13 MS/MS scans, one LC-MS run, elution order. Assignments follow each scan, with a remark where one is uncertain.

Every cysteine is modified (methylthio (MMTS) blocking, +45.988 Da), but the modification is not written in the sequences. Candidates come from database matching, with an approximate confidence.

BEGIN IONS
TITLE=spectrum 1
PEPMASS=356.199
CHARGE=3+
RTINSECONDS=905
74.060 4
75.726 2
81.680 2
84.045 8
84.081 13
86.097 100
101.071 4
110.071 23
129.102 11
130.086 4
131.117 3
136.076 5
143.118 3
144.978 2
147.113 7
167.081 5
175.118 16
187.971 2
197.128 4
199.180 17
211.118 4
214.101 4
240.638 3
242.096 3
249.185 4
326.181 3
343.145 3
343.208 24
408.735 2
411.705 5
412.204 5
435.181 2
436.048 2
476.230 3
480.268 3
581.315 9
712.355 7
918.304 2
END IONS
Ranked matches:
1) LIQMTHPAR, probability 85%
Backbone bonds with an ion: 5 of 8
Fragment assignments: 74.060 = imm(T) | 84.045 = imm(Q-NH3) | 86.097 = imm(L/I) | 101.071 = imm(Q) | 110.071 = imm(H) | 175.118 = y1 | 199.180 = a2 | 240.638 = y4^2 | 326.181 = y3-NH3 | 343.208 = y3 | 411.705 = y7-H2O^2 | 412.204 = y7-H2O^2 isotope | 480.268 = y4 | 581.315 = y5 | 712.355 = y6

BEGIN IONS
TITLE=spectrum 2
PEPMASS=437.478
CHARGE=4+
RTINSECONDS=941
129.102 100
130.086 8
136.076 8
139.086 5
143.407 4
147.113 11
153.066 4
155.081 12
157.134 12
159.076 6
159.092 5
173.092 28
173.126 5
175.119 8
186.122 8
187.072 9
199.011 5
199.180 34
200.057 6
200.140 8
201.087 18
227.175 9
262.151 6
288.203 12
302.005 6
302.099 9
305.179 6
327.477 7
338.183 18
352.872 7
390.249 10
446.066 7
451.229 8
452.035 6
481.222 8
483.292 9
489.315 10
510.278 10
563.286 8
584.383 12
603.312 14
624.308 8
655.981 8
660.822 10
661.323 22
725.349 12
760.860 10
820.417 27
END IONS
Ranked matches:
1) LLAEDADAKSDEVSRK, probability 99%
Backbone bonds with an ion: 9 of 15
Fragment assignments: 129.102 = y1-H2O | 130.086 = y1-NH3 | 147.113 = y1 | 199.180 = a2 | 227.175 = b2 | 302.099 = int. DAD | 390.249 = y3 | 489.315 = y4 | 510.278 = y9^2 | 603.312 = y11^2 | 660.822 = y12^2 | 725.349 = y13^2 | 760.860 = y14^2 | 820.417 = y7

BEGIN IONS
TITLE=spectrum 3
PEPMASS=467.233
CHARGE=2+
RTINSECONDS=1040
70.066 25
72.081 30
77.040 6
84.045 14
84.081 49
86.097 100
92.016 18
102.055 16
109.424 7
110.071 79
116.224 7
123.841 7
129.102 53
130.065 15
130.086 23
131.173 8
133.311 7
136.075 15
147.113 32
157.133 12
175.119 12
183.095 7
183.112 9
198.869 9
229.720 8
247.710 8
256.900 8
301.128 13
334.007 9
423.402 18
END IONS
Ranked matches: no confident match

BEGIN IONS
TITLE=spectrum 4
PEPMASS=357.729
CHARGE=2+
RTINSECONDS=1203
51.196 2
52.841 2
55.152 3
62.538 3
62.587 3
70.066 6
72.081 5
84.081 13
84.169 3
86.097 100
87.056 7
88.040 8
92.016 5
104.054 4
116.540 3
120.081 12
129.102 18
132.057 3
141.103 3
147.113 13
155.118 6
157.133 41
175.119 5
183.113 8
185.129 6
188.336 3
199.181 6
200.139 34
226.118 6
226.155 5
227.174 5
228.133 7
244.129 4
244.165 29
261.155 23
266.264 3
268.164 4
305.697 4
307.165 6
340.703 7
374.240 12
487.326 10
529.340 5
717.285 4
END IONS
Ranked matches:
1) GIGLINK, probability 45%
Fragment assignments: 84.081 = imm(K-NH3) | 86.097 = imm(L/I) | 87.056 = imm(N) | 129.102 = y1-H2O | 147.113 = y1 | 199.181 = int. LI-CO | 200.139 = a3 | 227.174 = int. LI | 228.133 = b3 | 244.129 = y2-NH3 | 244.165 = y4^2 | 261.155 = y2 | 374.240 = y3 | 487.326 = y4

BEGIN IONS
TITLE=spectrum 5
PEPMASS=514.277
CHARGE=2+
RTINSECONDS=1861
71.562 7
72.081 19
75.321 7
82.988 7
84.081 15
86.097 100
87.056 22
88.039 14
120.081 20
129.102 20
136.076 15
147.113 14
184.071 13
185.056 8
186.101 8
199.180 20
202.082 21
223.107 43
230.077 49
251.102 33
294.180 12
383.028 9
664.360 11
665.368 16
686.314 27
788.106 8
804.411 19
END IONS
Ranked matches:
1) SYIPASYVK, probability 55%
Fragment assignments: 72.081 = imm(V) | 84.081 = imm(K-NH3) | 86.097 = imm(L/I) | 129.102 = y1-H2O | 136.076 = imm(Y) | 147.113 = y1 | 223.107 = a2 | 251.102 = b2 | 664.360 = y6

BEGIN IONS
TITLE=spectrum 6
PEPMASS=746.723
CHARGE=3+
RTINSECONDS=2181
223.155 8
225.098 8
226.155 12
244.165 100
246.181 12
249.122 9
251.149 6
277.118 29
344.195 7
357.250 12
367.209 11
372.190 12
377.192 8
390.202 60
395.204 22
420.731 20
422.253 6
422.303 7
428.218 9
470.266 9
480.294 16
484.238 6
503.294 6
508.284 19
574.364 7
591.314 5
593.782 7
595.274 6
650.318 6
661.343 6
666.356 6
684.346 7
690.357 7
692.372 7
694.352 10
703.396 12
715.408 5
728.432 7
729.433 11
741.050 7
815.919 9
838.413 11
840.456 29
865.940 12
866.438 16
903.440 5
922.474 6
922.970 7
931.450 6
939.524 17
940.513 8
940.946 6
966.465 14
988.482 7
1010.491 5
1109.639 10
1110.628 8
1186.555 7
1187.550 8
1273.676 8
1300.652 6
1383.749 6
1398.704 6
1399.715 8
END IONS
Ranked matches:
1) IGSHITGGDQYGLVHENTLVK, probability 99%
Backbone bonds with an ion: 12 of 20
Fragment assignments: 246.181 = y2 | 367.209 = a4 | 377.192 = b4-H2O | 395.204 = b4 | 420.731 = y7^2 | 470.266 = y8^2 | 480.294 = a5 | 508.284 = b5 | 574.364 = y5 | 591.314 = b6-H2O | 593.782 = b12^2 | 650.318 = b13^2 | 666.356 = b7 | 692.372 = y12-NH3^2 | 703.396 = y6 | 741.050 = p-NH3^3 | 838.413 = b9 | 840.456 = y7 | 865.940 = y16^2 | 866.438 = y16^2 isotope | 922.474 = y17^2 | 922.970 = y17^2 isotope | 931.450 = b18-H2O^2 | 939.524 = y8 | 966.465 = b10 | 988.482 = b19-NH3^2 | 1109.639 = y10 | 1186.555 = b12 | 1187.550 = b12 isotope | 1383.749 = y12-NH3 | 1398.704 = b14 | 1399.715 = b14 isotope

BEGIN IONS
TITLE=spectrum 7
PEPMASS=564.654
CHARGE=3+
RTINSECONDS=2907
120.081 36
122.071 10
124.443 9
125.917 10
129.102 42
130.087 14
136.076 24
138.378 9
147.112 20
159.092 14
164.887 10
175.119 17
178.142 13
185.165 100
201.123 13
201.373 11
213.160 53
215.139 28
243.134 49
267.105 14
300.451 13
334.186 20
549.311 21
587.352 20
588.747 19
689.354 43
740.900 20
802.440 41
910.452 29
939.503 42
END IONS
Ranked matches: no reliable match

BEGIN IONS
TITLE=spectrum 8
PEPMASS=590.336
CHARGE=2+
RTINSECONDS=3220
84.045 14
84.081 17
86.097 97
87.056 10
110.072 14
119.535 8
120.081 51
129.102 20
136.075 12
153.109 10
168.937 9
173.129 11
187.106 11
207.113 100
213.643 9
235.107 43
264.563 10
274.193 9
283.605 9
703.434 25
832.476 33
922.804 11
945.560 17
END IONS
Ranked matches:
1) SFIETTVAALK, probability 85%
Backbone bonds with an ion: 3 of 10
Fragment assignments: 84.045 = imm(E-H2O) | 84.081 = imm(K-NH3) | 86.097 = imm(L/I) | 120.081 = imm(F) | 129.102 = y1-H2O | 207.113 = a2 | 235.107 = b2 | 703.434 = y7 | 832.476 = y8 | 945.560 = y9

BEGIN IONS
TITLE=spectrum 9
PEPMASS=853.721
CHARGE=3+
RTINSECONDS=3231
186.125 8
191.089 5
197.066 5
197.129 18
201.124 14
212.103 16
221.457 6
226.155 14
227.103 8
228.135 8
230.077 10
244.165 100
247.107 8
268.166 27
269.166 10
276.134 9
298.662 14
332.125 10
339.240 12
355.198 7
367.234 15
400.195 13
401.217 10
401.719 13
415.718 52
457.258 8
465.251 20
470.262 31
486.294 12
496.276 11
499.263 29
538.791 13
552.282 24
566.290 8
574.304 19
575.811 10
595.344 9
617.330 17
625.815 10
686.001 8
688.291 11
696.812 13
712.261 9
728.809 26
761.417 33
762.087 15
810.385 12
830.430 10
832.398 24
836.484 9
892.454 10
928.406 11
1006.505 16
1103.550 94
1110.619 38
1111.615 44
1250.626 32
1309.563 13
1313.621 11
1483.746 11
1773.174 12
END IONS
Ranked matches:
1) [Gln->pyro-Glu]-QYGGDGKEDM[Oxidation]TKFPNFQFPEPK, probability 90%
Backbone bonds with an ion: 8 of 21
Fragment assignments: 226.155 = y2-H2O | 230.077 = int. GGD | 244.165 = y2 | 247.107 = a2 | 332.125 = b3 | 355.198 = y3-H2O | 470.262 = y4 | 552.282 = y9^2 | 617.330 = y5 | 625.815 = y10^2 | 728.809 = b13^2 | 892.454 = y7 | 1006.505 = y8 | 1103.550 = y9 | 1250.626 = y10

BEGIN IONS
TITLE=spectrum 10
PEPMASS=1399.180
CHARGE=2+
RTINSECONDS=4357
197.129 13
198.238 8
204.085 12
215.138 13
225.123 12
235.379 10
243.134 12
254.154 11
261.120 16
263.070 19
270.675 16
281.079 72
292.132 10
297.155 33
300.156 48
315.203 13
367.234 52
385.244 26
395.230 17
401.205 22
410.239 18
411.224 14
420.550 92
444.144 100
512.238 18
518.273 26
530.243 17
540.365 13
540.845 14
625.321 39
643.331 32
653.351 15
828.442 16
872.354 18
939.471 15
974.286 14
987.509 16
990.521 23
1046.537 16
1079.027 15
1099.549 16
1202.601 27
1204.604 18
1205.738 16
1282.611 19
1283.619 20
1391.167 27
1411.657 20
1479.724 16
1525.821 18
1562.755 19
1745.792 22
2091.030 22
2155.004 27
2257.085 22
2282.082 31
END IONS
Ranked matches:
1) ELGIETPAQLGYDKPELALESVYDM[Oxidation], probability 90%
Backbone bonds with an ion: 7 of 24
Fragment assignments: 215.138 = a2 | 225.123 = b2-H2O | 243.134 = b2 | 263.070 = y2-H2O | 281.079 = y2 | 297.155 = int. PAQ | 300.156 = b3 | 395.230 = b4-H2O | 401.205 = int. GIET | 410.239 = int. PAQL | 411.224 = int. PELA | 444.144 = y3 | 625.321 = b6-H2O | 643.331 = b6 | 653.351 = int. PELALE | 939.471 = b9 | 1745.792 = y15 | 2091.030 = y19-CH4SO | 2155.004 = y19

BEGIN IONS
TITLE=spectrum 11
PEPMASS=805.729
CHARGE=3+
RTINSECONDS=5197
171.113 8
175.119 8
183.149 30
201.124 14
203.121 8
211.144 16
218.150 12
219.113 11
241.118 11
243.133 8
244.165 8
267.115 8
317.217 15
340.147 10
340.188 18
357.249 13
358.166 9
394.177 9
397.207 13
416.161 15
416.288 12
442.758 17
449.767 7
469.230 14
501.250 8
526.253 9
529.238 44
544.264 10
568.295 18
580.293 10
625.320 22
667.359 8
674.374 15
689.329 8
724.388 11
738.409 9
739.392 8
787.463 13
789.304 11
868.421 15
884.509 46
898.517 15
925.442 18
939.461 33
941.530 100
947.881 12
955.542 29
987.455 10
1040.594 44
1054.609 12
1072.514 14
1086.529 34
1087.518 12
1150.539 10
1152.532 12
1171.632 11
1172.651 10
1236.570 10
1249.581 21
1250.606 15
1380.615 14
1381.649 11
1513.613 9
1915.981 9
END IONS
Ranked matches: not identified

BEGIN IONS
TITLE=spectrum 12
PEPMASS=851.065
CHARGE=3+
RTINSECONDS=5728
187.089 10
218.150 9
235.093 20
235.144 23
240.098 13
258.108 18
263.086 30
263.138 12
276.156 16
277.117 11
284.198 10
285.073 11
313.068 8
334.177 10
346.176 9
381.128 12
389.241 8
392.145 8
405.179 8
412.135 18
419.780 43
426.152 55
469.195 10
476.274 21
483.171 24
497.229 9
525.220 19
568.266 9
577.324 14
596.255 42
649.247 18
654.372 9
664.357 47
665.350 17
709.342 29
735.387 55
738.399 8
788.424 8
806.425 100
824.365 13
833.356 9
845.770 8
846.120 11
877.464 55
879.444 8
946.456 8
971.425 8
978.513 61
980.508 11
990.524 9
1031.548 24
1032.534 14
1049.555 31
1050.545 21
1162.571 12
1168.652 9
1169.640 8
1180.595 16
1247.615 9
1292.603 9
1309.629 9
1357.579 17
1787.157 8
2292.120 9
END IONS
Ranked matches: unassigned

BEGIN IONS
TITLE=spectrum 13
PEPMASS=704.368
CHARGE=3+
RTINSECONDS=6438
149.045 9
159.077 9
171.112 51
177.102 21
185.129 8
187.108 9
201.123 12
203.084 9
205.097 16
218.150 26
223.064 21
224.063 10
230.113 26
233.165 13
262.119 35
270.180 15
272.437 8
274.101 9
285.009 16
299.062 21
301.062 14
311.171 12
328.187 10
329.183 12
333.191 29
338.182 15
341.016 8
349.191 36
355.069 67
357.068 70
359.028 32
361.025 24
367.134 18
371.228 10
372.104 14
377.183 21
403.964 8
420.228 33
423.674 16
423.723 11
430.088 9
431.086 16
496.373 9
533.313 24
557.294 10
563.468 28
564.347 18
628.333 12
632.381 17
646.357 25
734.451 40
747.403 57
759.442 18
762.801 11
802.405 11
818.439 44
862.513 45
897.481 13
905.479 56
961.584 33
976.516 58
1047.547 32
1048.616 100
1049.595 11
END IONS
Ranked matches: unidentified

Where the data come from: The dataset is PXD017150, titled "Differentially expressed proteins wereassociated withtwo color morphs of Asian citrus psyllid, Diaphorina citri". This sample is of Diaphorina citri origin. Whole psyllids cryoground, TCA/acetone precipitation, urea/TEAB resuspension, DTT reduction, MMTS alkylation, trypsin digestion, MCX SPE cleanup; LC-MS/MS on a Q Exactive. The digest was prepared with trypsin. Instrument: Q Exactive.